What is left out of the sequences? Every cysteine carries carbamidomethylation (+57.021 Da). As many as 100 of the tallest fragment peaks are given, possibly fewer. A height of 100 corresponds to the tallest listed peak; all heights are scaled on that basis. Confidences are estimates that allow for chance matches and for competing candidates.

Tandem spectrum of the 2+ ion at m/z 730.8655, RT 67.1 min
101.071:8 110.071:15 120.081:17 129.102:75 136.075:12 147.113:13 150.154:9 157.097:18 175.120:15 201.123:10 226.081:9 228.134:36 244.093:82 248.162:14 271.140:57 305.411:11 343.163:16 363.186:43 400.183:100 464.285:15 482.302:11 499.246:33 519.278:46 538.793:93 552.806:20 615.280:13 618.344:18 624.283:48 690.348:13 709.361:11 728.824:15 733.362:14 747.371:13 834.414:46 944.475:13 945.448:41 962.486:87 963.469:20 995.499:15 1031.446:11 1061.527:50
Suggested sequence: (+43.01)-INEVQTDVGVDTK
Conf.: secure
PTMs: carbamylation on the N-terminus
Calculated mass: 1459.7155 Da
Bond coverage: 11 of 12
Taxon: Homo sapiens
Precursor neutral mass: 1459.716 Da
What each peak is:
ion	m/z
y1	147.113
y2	248.162
y3	363.186
y5	519.278
y6	618.344
y7	733.362
y8	834.414
y9	962.486
b1	157.097
b2	271.140
b3	400.183
b4	499.246
y9-H2O	944.475
y9-NH3	945.448
a1	129.102
int NE-H2O	226.081
int VQ	228.134
int NE	244.093
int NEV	343.163
immonium Q	101.071

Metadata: This sample is of Homo sapiens origin. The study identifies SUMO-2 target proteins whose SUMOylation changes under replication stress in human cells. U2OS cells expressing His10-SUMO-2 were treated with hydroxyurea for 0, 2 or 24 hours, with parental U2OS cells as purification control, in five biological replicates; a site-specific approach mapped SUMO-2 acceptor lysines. Sample conditions: strain: U2OS; extract: His10-SUMO-2 conjugate purification (denaturing). Digestion: trypsin. Fragmentation | HCD.